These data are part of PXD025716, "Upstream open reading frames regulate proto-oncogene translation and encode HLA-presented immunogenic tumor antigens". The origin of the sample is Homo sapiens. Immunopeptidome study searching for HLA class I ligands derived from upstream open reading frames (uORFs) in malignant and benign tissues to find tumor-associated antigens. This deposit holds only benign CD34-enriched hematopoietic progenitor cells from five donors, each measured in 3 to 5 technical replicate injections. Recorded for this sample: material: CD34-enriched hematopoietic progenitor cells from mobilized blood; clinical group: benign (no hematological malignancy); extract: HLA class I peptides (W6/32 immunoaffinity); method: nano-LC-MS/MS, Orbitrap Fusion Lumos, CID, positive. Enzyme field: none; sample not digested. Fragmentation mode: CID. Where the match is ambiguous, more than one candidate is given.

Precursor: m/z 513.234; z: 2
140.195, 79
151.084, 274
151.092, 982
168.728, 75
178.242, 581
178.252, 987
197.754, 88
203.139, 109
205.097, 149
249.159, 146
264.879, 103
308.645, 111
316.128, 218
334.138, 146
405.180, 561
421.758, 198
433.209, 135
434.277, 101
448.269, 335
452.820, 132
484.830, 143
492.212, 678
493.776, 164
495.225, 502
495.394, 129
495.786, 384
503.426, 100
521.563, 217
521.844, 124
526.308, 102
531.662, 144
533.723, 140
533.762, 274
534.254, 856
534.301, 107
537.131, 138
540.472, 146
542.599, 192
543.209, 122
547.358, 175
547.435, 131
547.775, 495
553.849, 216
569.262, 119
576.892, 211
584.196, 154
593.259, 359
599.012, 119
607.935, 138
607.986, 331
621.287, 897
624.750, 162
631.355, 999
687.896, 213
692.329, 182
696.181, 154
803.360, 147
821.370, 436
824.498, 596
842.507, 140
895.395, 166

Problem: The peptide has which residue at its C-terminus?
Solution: W, that is, tryptophan.

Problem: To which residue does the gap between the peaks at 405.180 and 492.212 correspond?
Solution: With a residue mass of 87.032, serine (S) matches the gap of 87.032.

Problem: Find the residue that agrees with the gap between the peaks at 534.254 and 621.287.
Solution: The difference is 87.033, which corresponds to serine (S), residue mass 87.032.

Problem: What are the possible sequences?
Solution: SSVMSTVEW - 0.99

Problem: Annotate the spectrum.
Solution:
205.097 → y1
316.128 → y2-H2O
334.138 → y2
405.180 → b4
433.209 → y3
492.212 → b5
534.254 → y4
593.259 → b6
621.287 → y5
692.329 → b7
803.360 → b8-H2O
821.370 → b8

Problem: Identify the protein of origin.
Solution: eIF5-mimic protein 2 (BZW1, Q7L1Q6), residues 298 to 306.

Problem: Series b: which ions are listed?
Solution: b4, b5, b6, b7 and b8.

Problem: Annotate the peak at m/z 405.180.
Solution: m/z 405.180, ion b4, the first 4 residues (SSVM), charge 1+.